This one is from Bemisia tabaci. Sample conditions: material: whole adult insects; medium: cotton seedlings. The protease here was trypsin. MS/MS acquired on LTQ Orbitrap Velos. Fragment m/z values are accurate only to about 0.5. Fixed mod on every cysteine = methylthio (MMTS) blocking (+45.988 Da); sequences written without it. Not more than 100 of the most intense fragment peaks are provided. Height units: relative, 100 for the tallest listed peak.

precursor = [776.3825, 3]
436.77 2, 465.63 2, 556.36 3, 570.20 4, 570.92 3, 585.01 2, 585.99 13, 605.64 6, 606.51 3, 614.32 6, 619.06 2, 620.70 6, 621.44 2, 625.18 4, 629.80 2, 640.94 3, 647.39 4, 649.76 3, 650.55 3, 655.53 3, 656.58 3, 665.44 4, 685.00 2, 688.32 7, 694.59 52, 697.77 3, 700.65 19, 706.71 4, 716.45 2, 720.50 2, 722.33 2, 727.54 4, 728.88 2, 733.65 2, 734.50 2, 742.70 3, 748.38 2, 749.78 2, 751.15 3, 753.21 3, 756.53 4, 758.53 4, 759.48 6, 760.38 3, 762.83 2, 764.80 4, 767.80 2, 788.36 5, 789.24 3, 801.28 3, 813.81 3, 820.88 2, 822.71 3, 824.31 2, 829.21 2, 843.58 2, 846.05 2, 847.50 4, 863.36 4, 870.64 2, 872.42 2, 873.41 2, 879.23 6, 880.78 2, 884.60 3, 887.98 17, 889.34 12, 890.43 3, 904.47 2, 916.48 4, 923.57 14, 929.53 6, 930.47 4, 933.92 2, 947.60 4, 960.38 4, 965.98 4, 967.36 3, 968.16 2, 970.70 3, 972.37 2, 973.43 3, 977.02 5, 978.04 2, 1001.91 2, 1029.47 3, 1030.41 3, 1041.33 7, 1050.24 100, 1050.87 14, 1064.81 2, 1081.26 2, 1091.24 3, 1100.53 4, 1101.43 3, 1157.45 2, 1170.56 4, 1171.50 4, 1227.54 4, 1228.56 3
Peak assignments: 625.18 -> y5, 788.36 -> y6, 889.34 -> y7, 960.38 -> y8, 1170.56 -> y10, 585.99 -> y10++, 1227.54 -> y11, 614.32 -> y11++, 649.76 -> y12++, 965.98 -> y17++, 1050.24 -> y19++, 688.32 -> b6, 916.48 -> b8, 1029.47 -> b9, 1100.53 -> b10, 890.43 -> y7 iso1, 1101.43 -> b10 iso1, 1171.50 -> y10 iso1, 1228.56 -> y11 iso1
ID: [Acetyl]-SVPAYQDILAGPLATYCELSK, 0.99
PTMs: acetylation on the N-terminus
Elemental formula: C104H163N23O33S2
Precursor error: +1.4 ppm
Share of listed intensity explained: 36%
Backbone bonds with an ion: 11 of 20
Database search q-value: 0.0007
Source protein: Adenylyl cyclase-associated protein (BEMITA_LOCUS1796, A0A9P0A2S8)
Residues: 2-22
Species: Bemisia tabaci
Precursor neutral mass: 2326.126 Da
Order not fixed by the main ion series: S1-V2, P3-A4, Y5-Q6, D7-I8, P12-L13, C17-K21